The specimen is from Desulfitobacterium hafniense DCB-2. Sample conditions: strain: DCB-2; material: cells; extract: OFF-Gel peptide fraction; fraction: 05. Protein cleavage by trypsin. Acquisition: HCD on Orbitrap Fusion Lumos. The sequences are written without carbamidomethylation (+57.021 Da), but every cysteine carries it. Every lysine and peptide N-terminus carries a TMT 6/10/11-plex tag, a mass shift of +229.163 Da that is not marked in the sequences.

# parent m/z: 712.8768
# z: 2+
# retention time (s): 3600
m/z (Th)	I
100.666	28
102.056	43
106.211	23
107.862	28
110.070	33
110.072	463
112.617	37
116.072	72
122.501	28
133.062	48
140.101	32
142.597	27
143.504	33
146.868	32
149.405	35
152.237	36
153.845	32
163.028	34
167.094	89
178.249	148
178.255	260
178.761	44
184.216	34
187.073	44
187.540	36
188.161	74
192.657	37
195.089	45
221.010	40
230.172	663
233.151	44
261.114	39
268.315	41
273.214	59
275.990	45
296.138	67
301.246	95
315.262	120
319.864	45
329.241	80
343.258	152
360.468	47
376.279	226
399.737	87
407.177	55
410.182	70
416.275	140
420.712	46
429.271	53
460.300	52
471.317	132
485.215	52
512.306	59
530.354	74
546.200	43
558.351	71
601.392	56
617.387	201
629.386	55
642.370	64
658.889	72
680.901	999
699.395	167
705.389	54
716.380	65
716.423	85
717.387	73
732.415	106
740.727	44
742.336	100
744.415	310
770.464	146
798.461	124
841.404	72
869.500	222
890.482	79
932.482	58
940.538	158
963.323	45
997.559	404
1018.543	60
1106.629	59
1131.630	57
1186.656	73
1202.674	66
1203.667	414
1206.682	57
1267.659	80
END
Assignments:
mz,ion
230.172,cleaved tag
110.072,imm(H)
997.559,b9
869.500,b7
699.395,b5
940.538,b8
770.464,a6
416.275,b2
798.461,b6
301.246,a1
329.241,b1
410.182,y4-H2O
296.138,internal GHT
642.370,b4
485.215,y5
133.062,y1
102.056,imm(E)
Top candidate: VSPEGVAAGHTGN 99%
Monoisotopic mass: 1423.7258 Da; Explained intensity: 33%; Protein: Threonylcarbamoyladenosine tRNA methylthiotransferase MtaB (Dhaf_4295, B8FUN0); Position in protein: 394-406; Species: Desulfitobacterium hafniense; Precursor neutral mass: 1423.739 Da; Stretches of unproven order: P3-E4, H10-G12